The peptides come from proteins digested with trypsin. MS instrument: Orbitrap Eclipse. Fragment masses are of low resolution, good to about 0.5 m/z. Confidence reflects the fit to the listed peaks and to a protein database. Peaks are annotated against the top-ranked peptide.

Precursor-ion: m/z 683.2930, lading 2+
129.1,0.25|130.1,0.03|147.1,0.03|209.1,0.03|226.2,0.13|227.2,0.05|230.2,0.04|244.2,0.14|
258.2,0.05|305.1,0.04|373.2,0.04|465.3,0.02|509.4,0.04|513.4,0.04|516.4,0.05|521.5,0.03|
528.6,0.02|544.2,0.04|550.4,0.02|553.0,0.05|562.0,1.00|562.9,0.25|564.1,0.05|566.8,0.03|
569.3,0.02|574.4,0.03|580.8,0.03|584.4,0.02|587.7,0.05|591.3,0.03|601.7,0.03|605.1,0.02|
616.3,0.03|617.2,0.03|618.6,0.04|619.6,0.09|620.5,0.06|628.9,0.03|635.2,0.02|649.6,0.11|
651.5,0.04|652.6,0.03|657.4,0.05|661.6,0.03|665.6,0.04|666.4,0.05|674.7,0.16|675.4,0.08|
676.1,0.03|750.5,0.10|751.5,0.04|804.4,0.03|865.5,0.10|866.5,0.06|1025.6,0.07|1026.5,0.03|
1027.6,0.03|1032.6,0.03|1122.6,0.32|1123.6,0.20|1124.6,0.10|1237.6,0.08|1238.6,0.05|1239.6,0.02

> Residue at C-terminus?
K, lysine.

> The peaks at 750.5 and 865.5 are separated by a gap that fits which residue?
With a residue mass of 115.0, aspartate (D) matches the gap of 115.0.

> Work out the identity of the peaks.
147.1 y_1; 305.1 y_3; 465.3 y_4; 649.6 y_6; 750.5 y_7; 865.5 y_8; 1025.6 y_9; 513.4 y_9²⁺; 1122.6 y_10; 562.0 y_10²⁺; 1237.6 y_11; 619.6 y_11²⁺; 244.2 b_2; 616.3 b_5; 804.4 b_7; 129.1 y_1-H2O; 226.2 b_2-H2O; 674.7 parent-H2O²⁺; 751.5 y_7 isotope; 866.5 y_8 isotope; 1026.5 y_9 isotope; 1123.6 y_10 isotope; 1238.6 y_11 isotope

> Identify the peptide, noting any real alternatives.
KDPC(cam)DTSPC(cam)GTK
Estimated confidence: confident, 99%

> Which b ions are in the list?
b2, b5 and b7.